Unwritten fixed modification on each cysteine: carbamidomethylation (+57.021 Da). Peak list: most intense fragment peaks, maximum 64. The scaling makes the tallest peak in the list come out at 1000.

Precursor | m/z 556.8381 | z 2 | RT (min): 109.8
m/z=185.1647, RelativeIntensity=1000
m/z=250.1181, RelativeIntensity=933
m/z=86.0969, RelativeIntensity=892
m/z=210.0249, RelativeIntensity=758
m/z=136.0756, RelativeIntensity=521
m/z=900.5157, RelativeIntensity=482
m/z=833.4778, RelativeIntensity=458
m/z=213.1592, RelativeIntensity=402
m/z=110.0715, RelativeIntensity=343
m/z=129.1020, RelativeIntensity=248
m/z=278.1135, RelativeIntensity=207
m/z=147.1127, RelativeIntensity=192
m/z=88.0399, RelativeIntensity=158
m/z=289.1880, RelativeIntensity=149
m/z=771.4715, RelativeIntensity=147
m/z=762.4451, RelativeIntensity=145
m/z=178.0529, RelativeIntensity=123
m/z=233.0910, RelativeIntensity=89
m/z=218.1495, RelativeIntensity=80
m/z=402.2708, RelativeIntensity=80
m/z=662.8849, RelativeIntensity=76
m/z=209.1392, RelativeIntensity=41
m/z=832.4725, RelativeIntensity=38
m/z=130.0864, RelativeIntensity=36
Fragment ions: L/I immonium 86.0969, y1-H2O 129.1020, y1-NH3 130.0864, y1 147.1127, a2 185.1647, b2 213.1592, y2 218.1495, y3 289.1880, y4 402.2708, y7 771.4715, y8 900.5157
Proposed peptide: VLEQQLLAAK, probability 0.99
PTMs: none
Error: +1.4 ppm
Share of listed intensity explained: 49%
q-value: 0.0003
From protein: Chromosome partitioning protein ParA (PP_0693, Q88Q05)

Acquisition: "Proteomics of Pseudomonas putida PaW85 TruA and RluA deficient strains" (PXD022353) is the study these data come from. The sample was obtained from Pseudomonas putida KT2440. Conditions of this sample: strain: PaW85 (KT2440 isogenic); material: whole cells; genotype: rluA deletion; medium: M9 glucose + casamino acids; time: mid-log phase. Protease used: trypsin. Mass spectrometer used: LTQ Orbitrap XL.